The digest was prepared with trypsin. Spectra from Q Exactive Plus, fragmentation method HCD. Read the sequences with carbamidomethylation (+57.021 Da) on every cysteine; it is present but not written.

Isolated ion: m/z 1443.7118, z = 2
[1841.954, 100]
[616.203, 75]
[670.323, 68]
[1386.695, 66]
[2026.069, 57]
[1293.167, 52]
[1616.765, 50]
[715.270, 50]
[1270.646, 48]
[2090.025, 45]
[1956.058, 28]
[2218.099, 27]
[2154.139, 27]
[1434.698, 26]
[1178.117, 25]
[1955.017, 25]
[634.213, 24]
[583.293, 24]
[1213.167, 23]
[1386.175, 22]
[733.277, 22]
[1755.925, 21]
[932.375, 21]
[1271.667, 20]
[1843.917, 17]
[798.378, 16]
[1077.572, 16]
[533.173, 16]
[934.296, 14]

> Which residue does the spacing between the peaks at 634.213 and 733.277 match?
The step is 99.064; valine (V) has residue mass 99.068 and matches it.

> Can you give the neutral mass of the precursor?
(m/z − 1.00728) × 2 = 2885.409 Da.

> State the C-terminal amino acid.
K = lysine.

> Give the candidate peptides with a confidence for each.
DADCATVQALSGGTIRPIYVQSCYLK [99%]

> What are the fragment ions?
ion	m/z
b_5	533.173
y_4	583.293
b_6-H2O	616.203
b_6	634.213
y_5	670.323
b_7-H2O	715.270
b_7	733.277
y_6	798.378
b_9	932.375
y_19^2+	1077.572
y_22^2+	1213.167
y_10	1270.646
y_23^2+	1293.167
y_25^2+	1386.175
p-H2O^2+	1434.698
b_16	1616.765
y_16	1841.954
y_17	1955.017
y_18	2026.069
y_19	2154.139

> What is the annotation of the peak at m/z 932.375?
That peak, m/z 932.375, is b_9: the first 9 residues (DADCATVQA), charge 1+.

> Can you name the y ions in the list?
y4, y5, y6, y10, y16, y17, y18, y19, y22, y23 and y25.

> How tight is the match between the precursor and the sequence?
Calculated m/z 1443.7099 implies an error of +1.3 ppm.